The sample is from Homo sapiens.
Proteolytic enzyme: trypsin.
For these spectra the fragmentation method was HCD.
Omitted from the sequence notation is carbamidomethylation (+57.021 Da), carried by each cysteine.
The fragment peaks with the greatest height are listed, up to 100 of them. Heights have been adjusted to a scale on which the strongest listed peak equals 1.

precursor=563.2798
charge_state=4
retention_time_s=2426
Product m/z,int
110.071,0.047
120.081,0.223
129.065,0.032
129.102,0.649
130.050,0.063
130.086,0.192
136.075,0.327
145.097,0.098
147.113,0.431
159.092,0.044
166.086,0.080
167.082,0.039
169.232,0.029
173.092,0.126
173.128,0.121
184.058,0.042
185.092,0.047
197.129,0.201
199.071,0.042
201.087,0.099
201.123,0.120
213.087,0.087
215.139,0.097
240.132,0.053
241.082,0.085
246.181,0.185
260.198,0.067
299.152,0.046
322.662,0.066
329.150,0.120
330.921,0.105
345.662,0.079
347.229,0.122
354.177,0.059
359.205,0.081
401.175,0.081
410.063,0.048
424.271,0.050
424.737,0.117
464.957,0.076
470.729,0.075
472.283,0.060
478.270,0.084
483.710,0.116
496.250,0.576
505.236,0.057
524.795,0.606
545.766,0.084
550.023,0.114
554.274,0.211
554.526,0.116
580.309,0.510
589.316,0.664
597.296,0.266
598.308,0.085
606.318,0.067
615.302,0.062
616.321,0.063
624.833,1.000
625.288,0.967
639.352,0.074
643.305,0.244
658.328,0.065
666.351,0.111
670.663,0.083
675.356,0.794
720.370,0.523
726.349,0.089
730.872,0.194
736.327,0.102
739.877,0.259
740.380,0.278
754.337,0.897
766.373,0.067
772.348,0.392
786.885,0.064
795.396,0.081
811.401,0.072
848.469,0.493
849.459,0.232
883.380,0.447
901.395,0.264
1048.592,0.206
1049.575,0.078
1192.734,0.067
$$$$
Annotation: y1-H2O 129.102; y1-NH3 130.086; int(TA-CO) 145.097; y1 147.113; int(TA) 173.092; int(SI-CO) 173.128; int(AE) 201.087; int(SI) 201.123; a2 215.139; y2 246.181; y3 347.229; int(RDE) 401.175; y7^2+ 424.737; y4 478.270; b4-H2O 496.250; y9^2+ 524.795; y10-H2O^2+ 580.309; y10^2+ 589.316; y11-NH3^2+ 616.321; y11^2+ 624.833; b5-H2O 625.288; b5 643.305; y12-H2O^2+ 666.351; y12^2+ 675.356; y6 720.370; y13-H2O^2+ 730.872; y13^2+ 739.877; y13^2+ isotope 740.380; b6-H2O 754.337; b6 772.348; y14-H2O^2+ 795.396; y7 848.469; b7-H2O 883.380; b7 901.395; y9 1048.592
Putative peptide: ELRDEEQ[+0.9840]TAESIKNQMTVK, 99%
Modifications: deamidation on Q7 | Formula: C92H156N26O37S | Theoretical neutral mass: 2249.0845 Da | Bonds covered: 12 of 18 | From protein: DNA replication licensing factor MCM6 (MCM6, Q14566) | Residues: 314-332 | Protein's organism: Homo sapiens | Measured neutral mass: 2249.090 Da | Order not fixed by the main ion series: E1-E5, S11-I12, N14-Q15